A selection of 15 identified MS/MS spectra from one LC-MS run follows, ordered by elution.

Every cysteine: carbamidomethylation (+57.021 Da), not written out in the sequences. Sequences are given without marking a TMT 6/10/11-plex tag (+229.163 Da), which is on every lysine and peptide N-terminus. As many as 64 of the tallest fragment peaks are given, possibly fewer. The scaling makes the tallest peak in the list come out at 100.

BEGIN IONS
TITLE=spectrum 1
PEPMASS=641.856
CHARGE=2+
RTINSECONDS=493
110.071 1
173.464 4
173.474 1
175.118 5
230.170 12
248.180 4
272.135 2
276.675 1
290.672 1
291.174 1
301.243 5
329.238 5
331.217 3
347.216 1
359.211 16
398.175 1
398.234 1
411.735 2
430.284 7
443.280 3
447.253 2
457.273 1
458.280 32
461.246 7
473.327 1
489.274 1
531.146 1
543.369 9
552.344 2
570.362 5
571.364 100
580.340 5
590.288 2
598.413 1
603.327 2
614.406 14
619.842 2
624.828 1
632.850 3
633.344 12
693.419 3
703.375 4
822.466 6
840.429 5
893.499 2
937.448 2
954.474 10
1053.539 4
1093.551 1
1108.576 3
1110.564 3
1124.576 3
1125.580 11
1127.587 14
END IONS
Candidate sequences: {"VNHLEATNR": 0.99}
Intensity explained: 29%; Bonds covered: 7 of 8
Assignments: H immonium at 110.071 | y(1) at 175.118 | cleaved tag at 230.170 | y(2)-NH3 at 272.135 | a(1) at 301.243 | b(1) at 329.238 | b(4)++ at 347.216 | b(5)++ at 411.735 | b(2) at 443.280 | b(6)++ at 447.253 | y(4) at 461.246 | a(3) at 552.344 | b(3) at 580.340 | y(5) at 590.288 | precursor-H2O++ at 632.850 | precursor-NH3++ at 633.344 | b(4) at 693.419 | y(6) at 703.375 | b(5) at 822.466 | y(7) at 840.429 | b(6) at 893.499 | y(8)-NH3 at 937.448 | y(8) at 954.474

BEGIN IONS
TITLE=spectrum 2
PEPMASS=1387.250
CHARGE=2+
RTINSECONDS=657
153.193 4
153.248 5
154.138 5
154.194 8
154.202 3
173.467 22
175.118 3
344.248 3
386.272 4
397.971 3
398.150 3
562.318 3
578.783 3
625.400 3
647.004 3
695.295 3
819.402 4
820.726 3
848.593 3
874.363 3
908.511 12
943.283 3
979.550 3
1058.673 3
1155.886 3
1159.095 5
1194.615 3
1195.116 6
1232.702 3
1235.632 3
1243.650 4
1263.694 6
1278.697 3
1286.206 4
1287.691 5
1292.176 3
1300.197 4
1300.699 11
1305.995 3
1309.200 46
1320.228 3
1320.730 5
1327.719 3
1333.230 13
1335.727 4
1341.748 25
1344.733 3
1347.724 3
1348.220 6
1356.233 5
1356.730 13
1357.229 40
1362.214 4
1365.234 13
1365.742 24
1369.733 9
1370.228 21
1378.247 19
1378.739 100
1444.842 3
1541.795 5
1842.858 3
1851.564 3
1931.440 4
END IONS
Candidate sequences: {"RAPAPGEAPRPPNTVTIPCHHIR": 0.90}
Intensity explained: 35%; Bonds covered: 10 of 22
Assignments: y(1) at 175.118 | b(1) at 386.272 | y(4) at 562.318 | b(4) at 625.400 | y(6) at 819.402 | b(7) at 908.511 | b(8) at 979.550 | y(21)++ at 1159.095 | y(22)++ at 1194.615 | y(22)++ iso1 at 1195.116 | b(10) at 1232.702 | b(21)++ at 1243.650 | b(22)++ at 1300.197 | b(22)++ iso1 at 1300.699 | precursor-H2O++ at 1378.247 | precursor-NH3++ at 1378.739 | y(13) at 1541.795

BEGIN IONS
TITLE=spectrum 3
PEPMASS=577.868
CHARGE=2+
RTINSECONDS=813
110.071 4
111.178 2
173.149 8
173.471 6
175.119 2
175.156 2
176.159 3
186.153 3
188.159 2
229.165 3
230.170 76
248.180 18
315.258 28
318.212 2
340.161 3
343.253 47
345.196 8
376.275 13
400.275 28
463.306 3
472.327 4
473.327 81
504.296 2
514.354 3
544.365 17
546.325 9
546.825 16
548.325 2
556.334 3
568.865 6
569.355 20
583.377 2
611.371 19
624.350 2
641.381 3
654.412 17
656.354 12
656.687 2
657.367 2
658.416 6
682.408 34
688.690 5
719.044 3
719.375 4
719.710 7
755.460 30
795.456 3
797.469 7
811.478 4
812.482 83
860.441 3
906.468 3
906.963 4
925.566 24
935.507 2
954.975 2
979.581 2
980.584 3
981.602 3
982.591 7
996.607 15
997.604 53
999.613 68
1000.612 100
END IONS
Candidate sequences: {"LGPNAPK": 0.99}
Intensity explained: 53%; Bonds covered: 5 of 6
Assignments: cleaved tag at 230.170 | a(1) at 315.258 | internal GPNA at 340.161 | b(1) at 343.253 | y(1) at 376.275 | b(2) at 400.275 | y(2) at 473.327 | y(3) at 544.365 | precursor-H2O++ at 568.865 | precursor-NH3++ at 569.355 | a(4) at 583.377 | b(4) at 611.371 | y(4)-NH3 at 641.381 | a(5) at 654.412 | b(5) at 682.408 | y(5) at 755.460 | y(6)-NH3 at 795.456 | y(6) at 812.482

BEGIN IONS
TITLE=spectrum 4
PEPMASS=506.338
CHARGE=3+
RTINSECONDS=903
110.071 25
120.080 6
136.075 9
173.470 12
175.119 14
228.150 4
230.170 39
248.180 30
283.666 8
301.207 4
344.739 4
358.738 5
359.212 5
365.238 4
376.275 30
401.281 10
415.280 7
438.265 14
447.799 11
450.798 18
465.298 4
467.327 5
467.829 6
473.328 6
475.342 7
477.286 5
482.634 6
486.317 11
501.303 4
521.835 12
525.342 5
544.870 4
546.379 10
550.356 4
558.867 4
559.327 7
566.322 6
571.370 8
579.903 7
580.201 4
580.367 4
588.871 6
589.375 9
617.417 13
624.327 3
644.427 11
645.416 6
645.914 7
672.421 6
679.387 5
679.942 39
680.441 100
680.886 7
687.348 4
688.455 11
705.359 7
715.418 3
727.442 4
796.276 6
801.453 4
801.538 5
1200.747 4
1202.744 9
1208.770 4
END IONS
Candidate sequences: {"EKLAAAVK": 0.99}
Intensity explained: 29%; Bonds covered: 7 of 7
Assignments: cleaved tag at 230.170 | b(2)++ at 358.738 | b(1) at 359.212 | y(1) at 376.275 | b(3)++ at 415.280 | b(4)++ at 450.798 | y(2) at 475.342 | b(5)++ at 486.317 | b(6)++ at 521.835 | y(3) at 546.379 | b(7)++ at 571.370 | y(7)++ at 579.903 | y(4) at 617.417 | y(5) at 688.455 | y(6) at 801.538

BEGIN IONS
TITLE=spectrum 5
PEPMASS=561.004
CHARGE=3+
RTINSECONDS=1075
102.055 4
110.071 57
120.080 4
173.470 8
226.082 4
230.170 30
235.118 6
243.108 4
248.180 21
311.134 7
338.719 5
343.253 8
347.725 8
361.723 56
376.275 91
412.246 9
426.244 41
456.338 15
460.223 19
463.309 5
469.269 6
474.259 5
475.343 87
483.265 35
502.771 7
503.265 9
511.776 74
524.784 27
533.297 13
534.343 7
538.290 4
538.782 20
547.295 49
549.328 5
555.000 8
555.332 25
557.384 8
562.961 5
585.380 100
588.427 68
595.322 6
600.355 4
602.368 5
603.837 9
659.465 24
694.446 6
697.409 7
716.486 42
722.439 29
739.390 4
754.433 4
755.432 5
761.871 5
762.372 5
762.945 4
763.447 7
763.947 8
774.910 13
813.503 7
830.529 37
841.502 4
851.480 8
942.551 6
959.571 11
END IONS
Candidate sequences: {"ILEHENGALVK": 0.99}
Intensity explained: 81%; Bonds covered: 10 of 10
Assignments: E immonium at 102.055 | H immonium at 110.071 | cleaved tag at 230.170 | internal NGA at 243.108 | b(1) at 343.253 | b(4)++ at 361.723 | y(1) at 376.275 | b(5)++ at 426.244 | b(2) at 456.338 | b(6)-H2O++ at 474.259 | y(2) at 475.343 | b(6)++ at 483.265 | b(7)-H2O++ at 502.771 | b(7)-NH3++ at 503.265 | b(7)++ at 511.776 | b(8)-H2O++ at 538.290 | b(8)-NH3++ at 538.782 | b(8)++ at 547.295 | precursor-H2O+++ at 555.000 | precursor-NH3+++ at 555.332 | a(3) at 557.384 | b(3) at 585.380 | y(3) at 588.427 | b(9)-NH3++ at 595.322 | b(9)++ at 603.837 | y(4) at 659.465 | a(4) at 694.446 | y(5) at 716.486 | b(4) at 722.439 | y(6)-NH3 at 813.503 | y(6) at 830.529 | b(5) at 851.480 | y(7)-NH3 at 942.551 | y(7) at 959.571

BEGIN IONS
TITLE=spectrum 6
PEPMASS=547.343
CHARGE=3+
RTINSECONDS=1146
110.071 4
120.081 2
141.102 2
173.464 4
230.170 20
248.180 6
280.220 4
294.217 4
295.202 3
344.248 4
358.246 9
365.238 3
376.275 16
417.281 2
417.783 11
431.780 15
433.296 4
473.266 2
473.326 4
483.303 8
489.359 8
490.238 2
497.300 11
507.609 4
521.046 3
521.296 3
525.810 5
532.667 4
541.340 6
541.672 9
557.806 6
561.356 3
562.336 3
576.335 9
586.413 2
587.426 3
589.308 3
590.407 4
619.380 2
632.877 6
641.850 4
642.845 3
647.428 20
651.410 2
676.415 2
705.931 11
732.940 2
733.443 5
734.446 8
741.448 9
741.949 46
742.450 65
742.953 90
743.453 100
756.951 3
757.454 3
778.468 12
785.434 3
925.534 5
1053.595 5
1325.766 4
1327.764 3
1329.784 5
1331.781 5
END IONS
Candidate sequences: {"KQFMGTLK": 0.99}
Intensity explained: 26%; Bonds covered: 7 of 7
Assignments: F immonium at 120.081 | cleaved tag at 230.170 | b(1)++ at 294.217 | b(2)++ at 358.246 | y(1) at 376.275 | b(3)++ at 431.780 | y(2) at 489.359 | b(4)++ at 497.300 | b(5)++ at 525.810 | precursor-H2O+++ at 541.340 | precursor-NH3+++ at 541.672 | b(6)++ at 576.335 | b(1) at 587.426 | y(3) at 590.407 | b(7)++ at 632.877 | y(4) at 647.428 | y(5) at 778.468 | y(6) at 925.534 | y(7) at 1053.595

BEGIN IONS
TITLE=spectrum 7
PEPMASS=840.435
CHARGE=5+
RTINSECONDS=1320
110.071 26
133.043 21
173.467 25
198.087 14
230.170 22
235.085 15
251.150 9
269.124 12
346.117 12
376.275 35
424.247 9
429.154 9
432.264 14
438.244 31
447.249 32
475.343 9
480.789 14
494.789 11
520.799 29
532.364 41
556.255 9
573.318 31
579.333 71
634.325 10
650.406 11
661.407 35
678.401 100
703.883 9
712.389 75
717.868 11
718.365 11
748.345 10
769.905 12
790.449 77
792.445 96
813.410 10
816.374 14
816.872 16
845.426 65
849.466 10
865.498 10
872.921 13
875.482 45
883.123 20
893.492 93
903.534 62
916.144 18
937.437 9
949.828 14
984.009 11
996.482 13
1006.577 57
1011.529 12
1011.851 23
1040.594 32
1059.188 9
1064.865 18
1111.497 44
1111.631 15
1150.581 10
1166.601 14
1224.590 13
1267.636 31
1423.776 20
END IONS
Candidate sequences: {"TTFVNTLCGQTVLPHKECDDPNTAHLEEGVK": 0.99}
Intensity explained: 75%; Bonds covered: 22 of 30
Assignments: H immonium at 110.071 | C(cam) immonium at 133.043 | cleaved tag at 230.170 | internal HL at 251.150 | internal CGQ at 346.117 | y(1) at 376.275 | b(2) at 432.264 | y(2) at 475.343 | y(7)++ at 520.799 | y(3) at 532.364 | b(3) at 579.333 | a(4) at 650.406 | y(4) at 661.407 | b(4) at 678.401 | y(11)-NH3++ at 703.883 | y(11)++ at 712.389 | y(12)++ at 769.905 | y(5) at 790.449 | b(5) at 792.445 | y(18)+++ at 845.426 | a(6) at 865.498 | b(6)-H2O at 875.482 | y(19)+++ at 883.123 | b(6) at 893.492 | y(6) at 903.534 | y(20)+++ at 916.144 | y(21)+++ at 949.828 | internal PHKECD at 996.482 | b(7) at 1006.577 | y(23)+++ at 1011.529 | y(7) at 1040.594 | y(24)+++ at 1064.865 | y(8) at 1111.631 | y(16)++ at 1150.581 | b(8) at 1166.601 | y(18)++ at 1267.636 | y(11) at 1423.776

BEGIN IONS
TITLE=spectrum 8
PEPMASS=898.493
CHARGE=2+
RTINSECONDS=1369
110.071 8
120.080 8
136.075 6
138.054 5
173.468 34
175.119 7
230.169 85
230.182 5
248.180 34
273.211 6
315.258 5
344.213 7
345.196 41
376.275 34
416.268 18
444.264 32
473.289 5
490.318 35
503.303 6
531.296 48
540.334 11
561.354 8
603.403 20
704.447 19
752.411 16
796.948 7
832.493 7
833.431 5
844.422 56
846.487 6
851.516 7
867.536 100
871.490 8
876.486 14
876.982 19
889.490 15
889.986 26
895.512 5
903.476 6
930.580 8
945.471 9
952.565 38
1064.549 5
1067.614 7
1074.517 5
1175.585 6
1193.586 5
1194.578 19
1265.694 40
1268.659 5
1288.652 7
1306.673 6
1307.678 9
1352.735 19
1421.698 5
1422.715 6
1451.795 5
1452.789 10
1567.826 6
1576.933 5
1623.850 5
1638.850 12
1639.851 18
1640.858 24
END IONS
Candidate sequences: {"DVSPTDTFTINK": 0.99}
Intensity explained: 57%; Bonds covered: 9 of 11
Assignments: F immonium at 120.080 | cleaved tag at 230.169 | b(1) at 345.196 | y(1) at 376.275 | a(2) at 416.268 | b(2) at 444.264 | y(2)-NH3 at 473.289 | y(2) at 490.318 | a(3) at 503.303 | b(3) at 531.296 | y(3) at 603.403 | y(4) at 704.447 | b(6) at 844.422 | y(5) at 851.516 | precursor-H2O++ at 889.490 | precursor-NH3++ at 889.986 | b(7) at 945.471 | y(6) at 952.565 | b(8)-H2O at 1074.517 | b(9)-H2O at 1175.585 | b(9) at 1193.586 | y(9) at 1265.694 | b(10)-H2O at 1288.652 | b(10) at 1306.673 | b(10) iso1 at 1307.678 | y(10) at 1352.735 | y(11) at 1451.795

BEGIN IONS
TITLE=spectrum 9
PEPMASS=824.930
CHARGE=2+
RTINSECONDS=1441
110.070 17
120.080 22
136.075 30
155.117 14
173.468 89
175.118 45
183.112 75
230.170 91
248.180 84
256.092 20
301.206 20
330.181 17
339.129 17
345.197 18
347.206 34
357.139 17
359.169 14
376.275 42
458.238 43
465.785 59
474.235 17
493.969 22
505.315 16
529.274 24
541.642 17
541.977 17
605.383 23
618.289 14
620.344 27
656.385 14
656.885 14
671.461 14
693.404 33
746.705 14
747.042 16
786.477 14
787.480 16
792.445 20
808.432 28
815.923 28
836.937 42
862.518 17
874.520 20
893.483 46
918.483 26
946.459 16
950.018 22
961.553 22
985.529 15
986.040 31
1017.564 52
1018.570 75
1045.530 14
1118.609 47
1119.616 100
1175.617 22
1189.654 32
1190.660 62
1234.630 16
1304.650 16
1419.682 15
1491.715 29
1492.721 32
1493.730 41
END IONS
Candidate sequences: {"DEGSIGGTVMALGGR": 0.90}
Intensity explained: 18%; Bonds covered: 8 of 14
Assignments: y(1) at 175.118 | cleaved tag at 230.170 | b(1) at 345.197 | b(2) at 474.235 | b(4) at 618.289 | precursor-H2O++ at 815.923 | y(10) at 918.483 | b(8) at 946.459 | b(9) at 1045.530 | y(12) at 1118.609 | y(13) at 1175.617 | y(14) at 1304.650

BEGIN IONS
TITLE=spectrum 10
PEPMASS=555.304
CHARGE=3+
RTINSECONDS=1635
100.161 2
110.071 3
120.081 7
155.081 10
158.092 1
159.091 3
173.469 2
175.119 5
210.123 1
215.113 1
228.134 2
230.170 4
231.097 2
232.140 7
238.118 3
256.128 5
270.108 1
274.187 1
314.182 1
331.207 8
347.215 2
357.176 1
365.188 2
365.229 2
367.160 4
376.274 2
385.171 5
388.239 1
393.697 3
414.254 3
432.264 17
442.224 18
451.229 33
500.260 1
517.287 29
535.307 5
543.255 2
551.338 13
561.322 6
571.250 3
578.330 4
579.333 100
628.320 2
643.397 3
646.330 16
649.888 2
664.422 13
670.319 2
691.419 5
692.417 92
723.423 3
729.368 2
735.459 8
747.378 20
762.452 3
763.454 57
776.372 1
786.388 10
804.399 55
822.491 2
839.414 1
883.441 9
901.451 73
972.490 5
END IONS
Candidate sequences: {"TTFLAPGTEWVGR": 0.99}
Intensity explained: 92%; Bonds covered: 11 of 12
Assignments: F immonium at 120.081 | internal PG at 155.081 | y(1)-NH3 at 158.092 | W immonium at 159.091 | y(1) at 175.119 | y(2)-NH3 at 215.113 | cleaved tag at 230.170 | internal TE at 231.097 | y(2) at 232.140 | internal PGT-H2O at 238.118 | internal PGT at 256.128 | y(3)-NH3 at 314.182 | y(3) at 331.207 | y(6)-H2O++ at 365.188 | internal PGTE at 385.171 | y(7)-H2O++ at 393.697 | b(2)-H2O at 414.254 | b(2) at 432.264 | y(8)-H2O++ at 442.224 | y(8)++ at 451.229 | y(4)-NH3 at 500.260 | y(4) at 517.287 | a(3) at 551.338 | b(3)-H2O at 561.322 | internal PGTEW at 571.250 | b(3) at 579.333 | y(5)-H2O at 628.320 | y(5) at 646.330 | a(4) at 664.422 | internal PGTEWV at 670.319 | b(4) at 692.417 | y(6)-H2O at 729.368 | a(5) at 735.459 | y(6) at 747.378 | b(5) at 763.454 | y(7)-H2O at 786.388 | y(7) at 804.399 | y(8)-H2O at 883.441 | y(8) at 901.451 | y(9) at 972.490

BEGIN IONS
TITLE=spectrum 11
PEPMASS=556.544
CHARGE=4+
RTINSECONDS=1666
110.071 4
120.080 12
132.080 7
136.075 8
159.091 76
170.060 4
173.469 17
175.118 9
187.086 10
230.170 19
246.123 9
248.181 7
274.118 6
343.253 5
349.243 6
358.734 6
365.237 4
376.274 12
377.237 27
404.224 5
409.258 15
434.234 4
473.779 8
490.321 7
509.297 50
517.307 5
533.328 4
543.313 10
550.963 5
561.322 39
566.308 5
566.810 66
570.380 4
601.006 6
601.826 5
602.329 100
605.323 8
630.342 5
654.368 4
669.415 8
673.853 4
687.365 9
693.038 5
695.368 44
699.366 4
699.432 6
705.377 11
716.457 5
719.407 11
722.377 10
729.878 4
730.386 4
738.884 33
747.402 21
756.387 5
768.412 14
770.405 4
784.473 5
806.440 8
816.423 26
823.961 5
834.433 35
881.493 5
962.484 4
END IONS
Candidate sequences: {"FPSWSWADAETPSKR": 0.99}
Intensity explained: 74%; Bonds covered: 11 of 14
Assignments: F immonium at 120.080 | W immonium at 159.091 | y(1) at 175.118 | cleaved tag at 230.170 | internal SW-CO at 246.123 | internal SW at 274.118 | a(1) at 349.243 | y(4)++ at 358.734 | b(1) at 377.237 | y(5)++ at 409.258 | y(6)++ at 473.779 | y(7)++ at 509.297 | a(3) at 533.328 | b(3)-H2O at 543.313 | b(3) at 561.322 | y(8)++ at 566.810 | y(9)++ at 602.329 | y(10)++ at 695.368 | y(4)-NH3 at 699.432 | y(4) at 716.457 | a(4) at 719.407 | y(11)-H2O++ at 729.878 | y(11)-H2O++ iso1 at 730.386 | y(11)++ at 738.884 | b(4) at 747.402 | a(5) at 806.440 | b(5)-H2O at 816.423 | b(5) at 834.433

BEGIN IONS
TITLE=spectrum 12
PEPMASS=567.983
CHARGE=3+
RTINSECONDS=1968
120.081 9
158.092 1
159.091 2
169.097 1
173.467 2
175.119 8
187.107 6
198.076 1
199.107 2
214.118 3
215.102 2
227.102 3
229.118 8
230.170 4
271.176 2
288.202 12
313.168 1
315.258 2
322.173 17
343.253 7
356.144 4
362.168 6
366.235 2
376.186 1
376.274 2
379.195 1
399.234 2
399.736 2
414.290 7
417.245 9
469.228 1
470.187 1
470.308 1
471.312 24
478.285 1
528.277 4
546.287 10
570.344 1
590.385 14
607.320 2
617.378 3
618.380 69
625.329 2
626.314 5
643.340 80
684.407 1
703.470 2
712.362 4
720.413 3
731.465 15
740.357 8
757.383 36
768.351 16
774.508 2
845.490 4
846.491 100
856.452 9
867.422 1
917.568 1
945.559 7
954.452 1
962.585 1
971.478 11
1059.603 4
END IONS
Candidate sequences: {"LAGFLDVNPEELR": 0.99}
Intensity explained: 90%; Bonds covered: 12 of 12
Assignments: F immonium at 120.081 | y(1)-NH3 at 158.092 | y(1) at 175.119 | internal DV-CO at 187.107 | internal PE-CO at 199.107 | internal VN at 214.118 | internal DV at 215.102 | internal PE at 227.102 | internal LD at 229.118 | cleaved tag at 230.170 | y(2)-NH3 at 271.176 | y(2) at 288.202 | y(5)-H2O++ at 313.168 | a(1) at 315.258 | y(5)++ at 322.173 | b(1) at 343.253 | internal PEE at 356.144 | internal FLD at 376.186 | y(6)++ at 379.195 | y(3)-H2O at 399.234 | b(2) at 414.290 | y(3) at 417.245 | internal PEEL at 469.228 | internal NPEE at 470.187 | b(3) at 471.312 | y(4)-H2O at 528.277 | y(4) at 546.287 | a(4) at 590.385 | b(4) at 618.380 | y(5)-H2O at 625.329 | y(5)-NH3 at 626.314 | y(5) at 643.340 | a(5) at 703.470 | b(5) at 731.465 | y(6)-NH3 at 740.357 | y(6) at 757.383 | b(6) at 846.491 | y(7) at 856.452 | a(7) at 917.568 | b(7) at 945.559 | y(8)-NH3 at 954.452 | y(8) at 971.478 | b(8) at 1059.603

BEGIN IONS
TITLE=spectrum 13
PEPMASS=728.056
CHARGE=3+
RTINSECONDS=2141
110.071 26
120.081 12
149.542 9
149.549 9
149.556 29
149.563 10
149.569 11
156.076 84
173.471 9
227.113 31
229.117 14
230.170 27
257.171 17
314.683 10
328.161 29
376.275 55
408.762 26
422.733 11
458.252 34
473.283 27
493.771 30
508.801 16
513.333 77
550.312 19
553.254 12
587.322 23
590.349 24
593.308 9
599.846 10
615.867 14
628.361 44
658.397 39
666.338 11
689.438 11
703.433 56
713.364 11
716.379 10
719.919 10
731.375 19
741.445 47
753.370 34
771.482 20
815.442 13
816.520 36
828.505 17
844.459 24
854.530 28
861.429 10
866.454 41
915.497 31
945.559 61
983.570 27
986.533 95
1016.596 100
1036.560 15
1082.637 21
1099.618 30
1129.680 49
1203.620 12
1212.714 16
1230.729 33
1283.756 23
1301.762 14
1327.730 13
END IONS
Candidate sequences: {"TVLDIGCGTGILSLFCAR": 0.90}
Intensity explained: 14%; Bonds covered: 9 of 17
Assignments: F immonium at 120.081 | cleaved tag at 230.170 | y(4) at 553.254 | b(4) at 658.397 | y(5) at 666.338 | y(6) at 753.370 | b(5) at 771.482 | b(6) at 828.505 | y(7) at 866.454 | y(9) at 1036.560 | b(10) at 1203.620

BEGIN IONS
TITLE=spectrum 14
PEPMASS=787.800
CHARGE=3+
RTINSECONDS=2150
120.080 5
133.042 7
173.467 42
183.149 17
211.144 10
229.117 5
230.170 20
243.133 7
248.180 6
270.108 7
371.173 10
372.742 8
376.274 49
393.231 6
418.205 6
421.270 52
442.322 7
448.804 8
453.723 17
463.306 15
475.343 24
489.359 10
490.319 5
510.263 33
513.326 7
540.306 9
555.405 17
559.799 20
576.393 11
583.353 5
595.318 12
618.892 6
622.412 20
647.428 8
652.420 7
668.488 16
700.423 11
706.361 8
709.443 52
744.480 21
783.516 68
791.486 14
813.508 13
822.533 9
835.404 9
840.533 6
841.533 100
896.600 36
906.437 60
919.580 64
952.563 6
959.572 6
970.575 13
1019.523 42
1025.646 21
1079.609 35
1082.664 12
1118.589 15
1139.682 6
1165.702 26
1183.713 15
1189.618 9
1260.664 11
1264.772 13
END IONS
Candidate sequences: {"VILLDIEGTVCPISFVK": 0.99}
Intensity explained: 47%; Bonds covered: 15 of 16
Assignments: F immonium at 120.080 | C(cam) immonium at 133.042 | internal PI-CO at 183.149 | internal PI at 211.144 | internal LD at 229.117 | cleaved tag at 230.170 | internal IE at 243.133 | internal CPI at 371.173 | y(1) at 376.274 | b(2) at 442.322 | y(2) at 475.343 | y(7)++ at 540.306 | b(3) at 555.405 | y(3) at 622.412 | b(4) at 668.488 | y(4) at 709.443 | b(5) at 783.516 | y(5) at 822.533 | b(6) at 896.600 | y(6) at 919.580 | b(7) at 1025.646 | y(7) at 1079.609 | b(8) at 1082.664 | b(9)-H2O at 1165.702 | b(9) at 1183.713 | b(10)-H2O at 1264.772

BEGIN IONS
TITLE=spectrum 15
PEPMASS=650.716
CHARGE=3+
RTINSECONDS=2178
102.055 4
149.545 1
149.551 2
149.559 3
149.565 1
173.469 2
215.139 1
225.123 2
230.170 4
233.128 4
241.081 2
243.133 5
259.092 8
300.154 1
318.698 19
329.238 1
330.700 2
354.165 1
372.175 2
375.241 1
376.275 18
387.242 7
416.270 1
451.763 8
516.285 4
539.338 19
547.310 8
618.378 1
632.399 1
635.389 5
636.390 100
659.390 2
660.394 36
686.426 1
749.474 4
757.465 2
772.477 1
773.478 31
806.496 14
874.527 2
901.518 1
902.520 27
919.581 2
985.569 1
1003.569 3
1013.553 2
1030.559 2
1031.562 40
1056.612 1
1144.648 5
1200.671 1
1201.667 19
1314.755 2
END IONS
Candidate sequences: {"VSMLLEELGLPYK": 0.99}
Intensity explained: 89%; Bonds covered: 12 of 12
Assignments: E immonium at 102.055 | internal LE-CO at 215.139 | internal LE-H2O at 225.123 | cleaved tag at 230.170 | internal EE-H2O at 241.081 | internal LE at 243.133 | internal EE at 259.092 | internal ELG at 300.154 | y(3)++ at 318.698 | b(1) at 329.238 | internal LEE-H2O at 354.165 | internal LEE at 372.175 | y(4)++ at 375.241 | y(1) at 376.275 | b(2) at 416.270 | y(2) at 539.338 | b(3) at 547.310 | y(3)-H2O at 618.378 | a(4) at 632.399 | y(3) at 636.390 | b(4) at 660.394 | y(4) at 749.474 | b(5) at 773.478 | y(5) at 806.496 | a(6) at 874.527 | b(6) at 902.520 | y(6) at 919.581 | a(7) at 1003.569 | b(7)-H2O at 1013.553 | b(7) at 1031.562 | b(8) at 1144.648 | b(9) at 1201.667 | b(10) at 1314.755

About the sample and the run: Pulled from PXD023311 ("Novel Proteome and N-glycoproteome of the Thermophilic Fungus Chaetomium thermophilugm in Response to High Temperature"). The material is from Thermochaetoides thermophila. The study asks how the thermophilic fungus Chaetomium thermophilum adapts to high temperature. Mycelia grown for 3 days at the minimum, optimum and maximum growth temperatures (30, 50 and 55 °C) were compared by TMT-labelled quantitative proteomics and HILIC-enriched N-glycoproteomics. Sample conditions: strain: CGMCC 3.17990; material: mycelium; medium: CCM medium; time: 3 days growth; temperature: 30, 50 and 55 °C mixed in one TMT set; fraction: 18. The peptides come from proteins digested with trypsin. The spectra come from Q Exactive Plus, and fragmentation was by HCD.